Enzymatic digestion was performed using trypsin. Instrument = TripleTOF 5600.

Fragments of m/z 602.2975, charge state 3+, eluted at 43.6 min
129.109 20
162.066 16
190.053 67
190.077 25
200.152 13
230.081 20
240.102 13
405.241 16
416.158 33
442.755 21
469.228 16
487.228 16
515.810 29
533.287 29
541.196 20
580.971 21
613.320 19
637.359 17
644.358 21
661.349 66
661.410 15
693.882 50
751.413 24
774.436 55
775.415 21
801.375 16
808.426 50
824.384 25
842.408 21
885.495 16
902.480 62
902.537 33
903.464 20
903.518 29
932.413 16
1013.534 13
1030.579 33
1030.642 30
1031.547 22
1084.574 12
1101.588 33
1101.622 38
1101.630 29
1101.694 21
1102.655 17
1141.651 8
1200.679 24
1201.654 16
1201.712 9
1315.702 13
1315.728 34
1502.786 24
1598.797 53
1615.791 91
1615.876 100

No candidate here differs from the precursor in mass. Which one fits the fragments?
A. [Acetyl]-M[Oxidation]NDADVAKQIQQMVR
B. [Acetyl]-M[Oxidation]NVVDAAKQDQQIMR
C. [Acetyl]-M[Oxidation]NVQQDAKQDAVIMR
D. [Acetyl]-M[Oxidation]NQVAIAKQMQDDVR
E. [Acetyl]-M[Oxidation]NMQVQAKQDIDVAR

Answer: A ([Acetyl]-M[Oxidation]NDADVAKQIQQMVR).

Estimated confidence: 99%
Peak annotations:
| m/z | ion |
|---|---|
| 1615.791 | y14 |
| 190.053 | b1 |
| 661.349 | y5 |
| 902.480 | y7 |
| 774.436 | y6 |
| 1598.797 | y14-NH3 |
| 693.882 | y12++ |
| 808.426 | y14++ |
| 1101.622 | y9 |
| 1315.728 | y11 |
| 1030.579 | y8 |
| 515.810 | y8++ |
| 533.287 | y4 |
| 1200.679 | y10 |
| 751.413 | y13++ |
| 580.971 | parent-CH4SO+++ |
| 541.196 | b5-CH4SO |
| 230.081 | internal ND |
| 487.228 | internal QQMV |
| 405.241 | y3 |
| 885.495 | y7-NH3 |
| 1013.534 | y8-NH3 |
| 240.102 | b2-CH4SO |
| 1084.574 | y9-NH3 |